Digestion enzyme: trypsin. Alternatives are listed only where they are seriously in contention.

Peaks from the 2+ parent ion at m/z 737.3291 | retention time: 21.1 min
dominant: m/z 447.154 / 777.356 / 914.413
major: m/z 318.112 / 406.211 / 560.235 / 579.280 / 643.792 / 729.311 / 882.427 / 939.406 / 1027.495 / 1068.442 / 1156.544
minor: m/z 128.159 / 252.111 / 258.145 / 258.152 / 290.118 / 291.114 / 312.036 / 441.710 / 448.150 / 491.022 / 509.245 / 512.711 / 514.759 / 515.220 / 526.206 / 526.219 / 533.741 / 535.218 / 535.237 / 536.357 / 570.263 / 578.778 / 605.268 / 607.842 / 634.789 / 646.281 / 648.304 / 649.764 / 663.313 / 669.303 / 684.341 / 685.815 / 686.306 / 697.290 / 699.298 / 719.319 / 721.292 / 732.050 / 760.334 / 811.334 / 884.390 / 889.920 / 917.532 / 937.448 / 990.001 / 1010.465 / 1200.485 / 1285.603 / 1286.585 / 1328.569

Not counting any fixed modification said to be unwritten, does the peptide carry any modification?
The answer is yes: carbamidomethylation on the N-terminus.

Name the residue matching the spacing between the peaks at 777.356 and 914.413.
A gap of 137.057 fits histidine (H), residue mass 137.059.

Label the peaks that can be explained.
y3 +MQK at 406.211, y5 +QE at 663.313, y6 +N at 777.356, y7 +H at 914.413, y8 +L at 1027.495, y9 +E at 1156.544, y9++ at 578.778, y10 +E at 1285.603, b2 +[Carbamidomethyl]-ME at 318.112, b3 +E at 447.154, b4 +L at 560.235, b5 +H at 697.290, b6 +N at 811.334, b7 +Q at 939.406, b8 +E at 1068.442, y2-NH3 at 258.145, y5-NH3 at 646.281, y6-NH3 at 760.334, y8-NH3 at 1010.465, y9-NH3++ at 570.263, y10-NH3++ at 634.789, b8-NH3++ at 526.206, a2 at 290.118, a5 at 669.303, internal HN at 252.111, y9++ isotope at 579.280

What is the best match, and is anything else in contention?
  [Carbamidomethyl]-MEELHNQEMQK | 0.90

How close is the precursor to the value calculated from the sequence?
The error is +3.3 ppm relative to the theoretical m/z of 737.3267.

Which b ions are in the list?
b2, b3, b4, b5, b6, b7 and b8.

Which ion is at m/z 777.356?
At m/z 777.356 the ion is y6, which denotes the last 6 residues (NQEMQK), charge 1+.